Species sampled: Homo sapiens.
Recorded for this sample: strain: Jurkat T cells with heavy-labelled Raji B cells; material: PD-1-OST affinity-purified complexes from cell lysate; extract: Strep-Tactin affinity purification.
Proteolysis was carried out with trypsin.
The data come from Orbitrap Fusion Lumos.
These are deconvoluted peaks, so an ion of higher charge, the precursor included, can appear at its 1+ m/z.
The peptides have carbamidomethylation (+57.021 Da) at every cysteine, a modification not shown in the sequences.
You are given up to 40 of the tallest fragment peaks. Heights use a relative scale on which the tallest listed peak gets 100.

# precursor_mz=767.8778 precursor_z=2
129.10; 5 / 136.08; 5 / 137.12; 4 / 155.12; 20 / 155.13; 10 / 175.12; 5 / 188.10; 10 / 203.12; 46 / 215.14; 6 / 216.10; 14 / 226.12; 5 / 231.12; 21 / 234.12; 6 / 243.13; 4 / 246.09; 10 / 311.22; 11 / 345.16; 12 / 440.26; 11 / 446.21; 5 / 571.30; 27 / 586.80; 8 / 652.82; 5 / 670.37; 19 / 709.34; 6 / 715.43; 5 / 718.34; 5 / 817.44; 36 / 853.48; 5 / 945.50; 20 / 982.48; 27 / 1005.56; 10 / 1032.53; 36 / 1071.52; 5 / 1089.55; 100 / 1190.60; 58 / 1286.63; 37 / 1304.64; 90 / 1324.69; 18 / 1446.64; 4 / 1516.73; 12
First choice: VMNTGSQFVMEGVK(+8) 0.99
Modifications: a heavy SILAC label on K14; Chemical formula: C59[13C]6H107N15[15N]2O21S2; Theoretical neutral mass: 1533.7411 Da; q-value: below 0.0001; Protein match: Sec1 family domain-containing protein 1 (SCFD1, Q8WVM8); Protein positions: 523-536; Taxon: Homo sapiens; Residues the ladder does not order: G12-V13
Fragment matches: {"155.13": "y1", "311.22": "y3", "440.26": "y4", "571.30": "y5", "670.37": "y6", "817.44": "y7", "945.50": "y8", "1032.53": "y9", "1089.55": "y10", "1190.60": "y11", "1304.64": "y12", "652.82": "y12^2", "718.34": "y13^2", "231.12": "b2", "345.16": "b3", "446.21": "b4", "137.12": "y1-18", "586.80": "y11-18^2", "1286.63": "y12-18", "709.34": "y13-18^2", "203.12": "a2", "188.10": "int NT-28", "216.10": "int NT", "246.09": "int MN"}